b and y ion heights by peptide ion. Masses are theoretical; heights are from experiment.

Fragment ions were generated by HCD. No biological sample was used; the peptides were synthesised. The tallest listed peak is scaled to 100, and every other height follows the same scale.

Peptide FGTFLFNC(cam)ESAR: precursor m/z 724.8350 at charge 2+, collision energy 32
175.119 12 y1
205.097 14 b2
246.156 3 y2
306.145 23 b3
333.188 8 y3
442.190 1 y7²⁺
453.213 4 b4
462.231 7 y4
498.732 2 y8²⁺
566.297 2 b5
622.261 13 y5
736.304 43 y6
883.373 100 y7
996.457 48 y8
1143.525 20 y9
1244.573 5 y10
1301.594 6 y11

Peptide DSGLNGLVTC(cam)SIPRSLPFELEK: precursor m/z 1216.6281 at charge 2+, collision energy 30
147.113 20 y1
260.088 10 b3
276.155 20 y2
373.172 10 b4
389.239 40 y3
518.282 20 y4
544.236 20 b6
657.320 40 b7
756.389 20 b8
762.403 90 y6
838.937 20 y14²⁺
888.472 20 y15²⁺
973.524 30 y17²⁺
1030.546 30 y18²⁺
1159.115 60 y21²⁺
1215.673 100 y10
1328.757 20 y11
1415.789 20 y12
1557.769 10 b15
1575.820 30 y13
1670.853 40 b16
1676.868 70 y14
1775.936 30 y15

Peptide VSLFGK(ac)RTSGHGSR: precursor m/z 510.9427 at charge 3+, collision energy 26
187.108 12 b2
300.192 3 b3
319.172 2 y3
429.220 2 y8²⁺
514.273 3 y9²⁺
542.784 47 y10²⁺
606.828 2 b11²⁺
616.318 81 y11²⁺
672.860 77 y12²⁺
716.376 100 y13²⁺

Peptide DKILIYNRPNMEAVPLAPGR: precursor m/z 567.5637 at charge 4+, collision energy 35
165.100 8 y3²⁺
175.119 27 y1
200.619 1 y4²⁺
232.140 5 y2
244.129 21 b2
305.687 100 y6²⁺
329.193 40 y3
355.221 1 y7²⁺
357.213 22 b3
400.230 57 y4
470.297 13 b4
513.314 32 y5
583.381 7 b5
610.367 85 y6
614.346 9 b10²⁺
679.866 7 b11²⁺
744.387 16 b12²⁺
746.445 1 b6
779.906 17 b13²⁺
829.440 4 b14²⁺

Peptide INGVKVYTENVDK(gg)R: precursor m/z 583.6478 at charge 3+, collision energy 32
175.119 19 y1
316.180 3 y4²⁺
417.257 88 y2
438.253 4 b8²⁺
512.319 17 b5
532.284 100 y3
611.388 33 b6
631.352 37 y4
745.395 95 y5
774.451 21 b7
818.426 7 y13²⁺
874.438 41 y6
975.485 39 y7
1004.541 9 b9
1118.584 6 b10
1138.549 33 y8
1237.617 13 y9